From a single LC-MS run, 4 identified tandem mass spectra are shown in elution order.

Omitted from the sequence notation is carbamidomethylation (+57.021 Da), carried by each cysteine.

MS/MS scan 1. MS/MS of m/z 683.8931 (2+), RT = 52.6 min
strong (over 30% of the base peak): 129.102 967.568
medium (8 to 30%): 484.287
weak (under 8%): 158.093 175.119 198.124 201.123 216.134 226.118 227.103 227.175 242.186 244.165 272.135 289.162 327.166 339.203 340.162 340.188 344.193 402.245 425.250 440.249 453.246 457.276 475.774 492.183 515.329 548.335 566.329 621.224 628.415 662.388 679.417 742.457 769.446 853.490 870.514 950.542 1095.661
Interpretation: [+43.0058]-DLKPQNLLINR, 99%
Protein: Cyclin-dependent kinase 5 (CDK5, Q00535); Residues: 126-136; Species: Homo sapiens
Assignments: y1-17 (158.093), y1 (175.119), internal PQ-28 (198.124), internal PQ (226.118), internal LL (227.175), internal LK (242.186), y2-17 (272.135), y2 (289.162), internal PQN (340.162), y3 (402.245), internal PQNL (453.246), y8-17^2 (475.774), y8^2 (484.287), y4 (515.329), y9^2 (548.335), internal PQNLL (566.329), y5 (628.415), internal PQNLLI (679.417), y6 (742.457), y7-17 (853.490), y7 (870.514), y8-17 (950.542), y8 (967.568), y9 (1095.661)

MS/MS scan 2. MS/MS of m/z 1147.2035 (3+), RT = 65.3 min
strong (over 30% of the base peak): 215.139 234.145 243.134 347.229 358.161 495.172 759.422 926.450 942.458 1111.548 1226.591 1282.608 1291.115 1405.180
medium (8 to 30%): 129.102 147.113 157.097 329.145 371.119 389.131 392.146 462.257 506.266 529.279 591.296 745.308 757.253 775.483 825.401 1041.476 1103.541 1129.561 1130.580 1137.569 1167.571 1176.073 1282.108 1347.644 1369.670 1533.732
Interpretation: IEDSGENLETEPLESQDRELLDTSFEDLSK picked at isotope +1, 90%
Protein: Ribonuclease P protein subunit p38 (RPP38, P78345); Residues: 212-241; Species: Homo sapiens
Assignments: y1-18 (129.102), y1 (147.113), a2 (215.139), y2 (234.145), b2 (243.134), y3 (347.229), b3 (358.161), internal EDSG (389.131), internal FED (392.146), y4 (462.257), y5 (591.296), b7 (745.308), y7 (825.401), y8 (926.450), y9 (1041.476), y19^2 (1111.548), y20^2 (1176.073), y21^2 (1226.591), y22-18^2 (1282.108), y22-17^2 (1282.608), y22^2 (1291.115), y23^2 (1347.644)

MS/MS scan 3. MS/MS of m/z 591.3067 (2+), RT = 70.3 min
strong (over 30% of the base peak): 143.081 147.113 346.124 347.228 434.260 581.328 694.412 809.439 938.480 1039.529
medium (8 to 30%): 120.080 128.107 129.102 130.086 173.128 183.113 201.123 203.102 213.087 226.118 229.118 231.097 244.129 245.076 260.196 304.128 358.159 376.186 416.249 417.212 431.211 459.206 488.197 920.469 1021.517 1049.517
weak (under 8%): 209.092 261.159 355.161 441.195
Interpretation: [+43.0058]-VTEDLFSSLK, 99%
Protein: Nck-associated protein 1-like (NCKAP1L, P55160); Residues: 304-313; Species: Homo sapiens
Assignments: F immonium (120.080), y1-18 (129.102), y1-17 (130.086), b1 (143.081), y1 (147.113), internal SL-28 (173.128), internal SL-18 (183.113), internal SL (201.123), internal TE-28 (203.102), internal TE-18 (213.087), b2-18 (226.118), internal DL (229.118), internal TE (231.097), b2 (244.129), internal ED (245.076), y2 (260.196), internal LF (261.159), internal TED (346.124), y3 (347.228), b3-18 (355.161), internal EDL (358.159), internal DLF (376.186), y4-18 (416.249), y4 (434.260), internal TEDL (459.206), b4 (488.197), y5 (581.328), y6 (694.412), y7 (809.439), y8-18 (920.469), y8 (938.480), y9-18 (1021.517), y9 (1039.529)

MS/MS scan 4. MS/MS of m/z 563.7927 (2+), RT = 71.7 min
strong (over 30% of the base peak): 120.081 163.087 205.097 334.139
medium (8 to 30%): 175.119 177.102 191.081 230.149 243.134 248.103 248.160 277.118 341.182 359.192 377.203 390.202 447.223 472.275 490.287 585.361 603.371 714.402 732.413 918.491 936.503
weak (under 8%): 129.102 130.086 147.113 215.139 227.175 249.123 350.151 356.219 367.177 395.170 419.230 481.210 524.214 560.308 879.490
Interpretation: [+43.0058]-FGFEIIETK, 99%
Protein: N-alpha-acetyltransferase 50 (NAA50, Q9GZZ1); Residues: 127-135; Species: Homo sapiens
Assignments: F immonium (120.081), y1-18 (129.102), y1-17 (130.086), y1 (147.113), a1 (163.087), internal GF-28 (177.102), b1 (191.081), internal GF (205.097), internal EI-28 (215.139), internal II (227.175), y2-18 (230.149), internal EI (243.134), b2 (248.103), y2 (248.160), internal FE-28 (249.123), internal FE (277.118), internal GFE (334.139), internal EII (356.219), y3-18 (359.192), a3 (367.177), y3 (377.203), internal FEI (390.202), b3 (395.170), internal GFEI (447.223), y4-18 (472.275), y4 (490.287), b4 (524.214), y5-18 (585.361), y5 (603.371), y6-18 (714.402), y6 (732.413), y7 (879.490), y8-18 (918.491), y8 (936.503)

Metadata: In terms of species, the sample is from Homo sapiens. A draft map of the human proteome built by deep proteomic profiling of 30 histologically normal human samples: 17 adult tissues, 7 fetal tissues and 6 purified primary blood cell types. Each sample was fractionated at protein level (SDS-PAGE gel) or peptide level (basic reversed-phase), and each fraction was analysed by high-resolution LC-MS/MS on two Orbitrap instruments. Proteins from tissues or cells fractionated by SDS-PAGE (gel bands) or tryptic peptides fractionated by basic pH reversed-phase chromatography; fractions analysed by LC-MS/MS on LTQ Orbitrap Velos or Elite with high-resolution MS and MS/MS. Conditions of this sample: clinical group: histologically normal; time: adult; material: CD4+ T cells; extract: basic reversed-phase peptide fractionation; method: basic reversed-phase fractionation, LTQ Orbitrap Elite; fraction: 22. The enzyme used for digestion was trypsin. For these spectra the fragmentation method was HCD.